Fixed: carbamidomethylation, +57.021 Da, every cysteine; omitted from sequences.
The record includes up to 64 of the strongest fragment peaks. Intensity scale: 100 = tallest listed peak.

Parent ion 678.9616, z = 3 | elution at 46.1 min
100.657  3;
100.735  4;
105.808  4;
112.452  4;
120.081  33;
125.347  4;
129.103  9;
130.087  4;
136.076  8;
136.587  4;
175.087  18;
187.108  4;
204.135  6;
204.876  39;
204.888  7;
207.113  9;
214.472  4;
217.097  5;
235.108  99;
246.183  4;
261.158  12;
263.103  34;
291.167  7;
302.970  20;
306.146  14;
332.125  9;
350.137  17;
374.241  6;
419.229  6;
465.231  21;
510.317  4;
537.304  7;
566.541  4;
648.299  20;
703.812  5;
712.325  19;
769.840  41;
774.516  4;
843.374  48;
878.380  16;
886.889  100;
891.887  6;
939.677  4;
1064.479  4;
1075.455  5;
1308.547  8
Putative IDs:
1. DFSFDQSERQSQDSSSGK	0.90
Modifications: none | Bonds covered: 8 of 17 | Protein match: Repetin (RPTN, Q6XPR3) | Protein's organism: Homo sapiens | Precursor neutral mass: 2033.863 Da | Residues the ladder does not order: D1-F2, S7-D13, G17-K18
Labelled peaks:
100.657  3 = ?;
100.735  4 = ?;
105.808  4 = ?;
112.452  4 = ?;
120.081  33 = imm. F;
125.347  4 = ?;
129.103  9 = y(1)-H2O;
130.087  4 = y(1)-NH3;
136.076  8 = ?;
136.587  4 = ?;
175.087  18 = ?;
187.108  4 = y(2)-NH3;
204.135  6 = y(2);
204.876  39 = ?;
204.888  7 = ?;
207.113  9 = ?;
214.472  4 = ?;
217.097  5 = ?;
235.108  99 = a(2);
246.183  4 = ?;
261.158  12 = ?;
263.103  34 = b(2);
291.167  7 = y(3);
302.970  20 = ?;
306.146  14 = ?;
332.125  9 = b(3)-H2O;
350.137  17 = b(3);
374.241  6 = ?;
419.229  6 = ?;
465.231  21 = y(5);
510.317  4 = ?;
537.304  7 = ?;
566.541  4 = ?;
648.299  20 = y(12)^2;
703.812  5 = y(13)-NH3^2;
712.325  19 = y(13)^2;
769.840  41 = y(14)^2;
774.516  4 = ?;
843.374  48 = y(15)^2;
878.380  16 = y(16)-NH3^2;
886.889  100 = y(16)^2;
891.887  6 = ?;
939.677  4 = ?;
1064.479  4 = ?;
1075.455  5 = ?;
1308.547  8 = ?

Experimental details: The origin of the sample is Homo sapiens. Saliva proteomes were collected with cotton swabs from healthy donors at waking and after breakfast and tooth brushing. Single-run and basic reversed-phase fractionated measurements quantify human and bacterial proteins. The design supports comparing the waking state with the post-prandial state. Enzymatic digestion was performed using trypsin. Precursors were fragmented using HCD.